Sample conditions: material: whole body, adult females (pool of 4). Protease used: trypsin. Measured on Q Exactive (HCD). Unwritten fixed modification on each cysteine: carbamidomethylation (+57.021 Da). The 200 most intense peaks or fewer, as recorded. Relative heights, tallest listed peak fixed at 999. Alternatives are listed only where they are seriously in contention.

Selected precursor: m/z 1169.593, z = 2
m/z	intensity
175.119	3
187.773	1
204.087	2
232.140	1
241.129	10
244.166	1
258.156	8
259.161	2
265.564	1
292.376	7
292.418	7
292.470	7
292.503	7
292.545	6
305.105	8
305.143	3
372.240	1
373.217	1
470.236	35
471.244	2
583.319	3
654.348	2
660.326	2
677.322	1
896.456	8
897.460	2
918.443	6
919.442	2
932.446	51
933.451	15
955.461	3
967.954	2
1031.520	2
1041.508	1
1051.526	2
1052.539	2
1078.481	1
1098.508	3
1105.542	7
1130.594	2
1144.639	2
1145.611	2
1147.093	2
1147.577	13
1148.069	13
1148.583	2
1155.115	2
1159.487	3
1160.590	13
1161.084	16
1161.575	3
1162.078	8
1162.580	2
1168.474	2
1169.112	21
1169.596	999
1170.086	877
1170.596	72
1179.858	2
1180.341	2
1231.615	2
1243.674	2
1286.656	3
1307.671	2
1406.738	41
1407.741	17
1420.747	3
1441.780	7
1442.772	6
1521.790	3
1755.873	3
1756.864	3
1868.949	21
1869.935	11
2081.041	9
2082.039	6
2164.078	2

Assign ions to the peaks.
175.119 y1 +R
232.140 y2 +G
918.443 y12
1031.520 y13 +I
1130.594 y14 +V
1243.674 y15 +I
1406.738 y16 +Y
1755.873 y19 +AYD
1868.949 y20 +L
2081.041 y22 +PD
258.156 b2 +TR
470.236 b4 +PD
583.319 b5 +L
654.348 b6 +A
932.446 b8 +YD
1307.671 b11 +YIV
1420.747 b12 +I
2164.078 b23
241.129 b2-NH3
1078.481 b9-NH3
1160.590 precursor-H2O(2+)
1169.596 precursor(2+)
259.161 b2 isotope
919.442 y12 isotope
933.451 b8 isotope
1161.084 precursor-H2O(2+) isotope
1407.741 y16 isotope
1756.864 y19 isotope
2082.039 y22 isotope

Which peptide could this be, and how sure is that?
TRPDLAYDYIVIGGGSGGSAVGGR - very strong, 99%